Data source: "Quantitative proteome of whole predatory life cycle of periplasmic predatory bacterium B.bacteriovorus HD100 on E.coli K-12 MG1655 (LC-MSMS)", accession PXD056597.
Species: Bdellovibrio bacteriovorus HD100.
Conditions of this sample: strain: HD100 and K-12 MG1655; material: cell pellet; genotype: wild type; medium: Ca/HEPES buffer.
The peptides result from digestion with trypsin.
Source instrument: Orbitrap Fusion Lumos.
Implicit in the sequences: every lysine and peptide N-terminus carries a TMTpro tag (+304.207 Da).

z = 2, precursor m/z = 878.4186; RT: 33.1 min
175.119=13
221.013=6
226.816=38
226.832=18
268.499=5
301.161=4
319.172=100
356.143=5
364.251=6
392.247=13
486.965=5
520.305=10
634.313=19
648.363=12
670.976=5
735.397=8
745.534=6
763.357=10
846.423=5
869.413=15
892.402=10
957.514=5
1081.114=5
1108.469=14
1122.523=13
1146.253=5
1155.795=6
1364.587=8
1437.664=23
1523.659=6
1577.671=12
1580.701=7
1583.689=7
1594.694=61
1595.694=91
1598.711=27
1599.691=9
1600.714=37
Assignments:
mz,ion
175.119,y1
319.172,y3
634.313,y6
763.357,y7
892.402,y8
1108.469,y10
1364.587,y12
392.247,b1
520.305,b2
648.363,b3
735.397,b4
1122.523,b7
1437.664,b10
301.161,y3-H2O
846.423,b5-H2O
364.251,a1
869.413,parent-H2O^2+
Candidate peptides:
1. SQQSEEESLDGSR, 0.99
Formula: C63[13C]7H115N19[15N]2O31
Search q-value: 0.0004
Species: Bdellovibrio bacteriovorus
Stretches of unproven order: S8-D10, G11-S12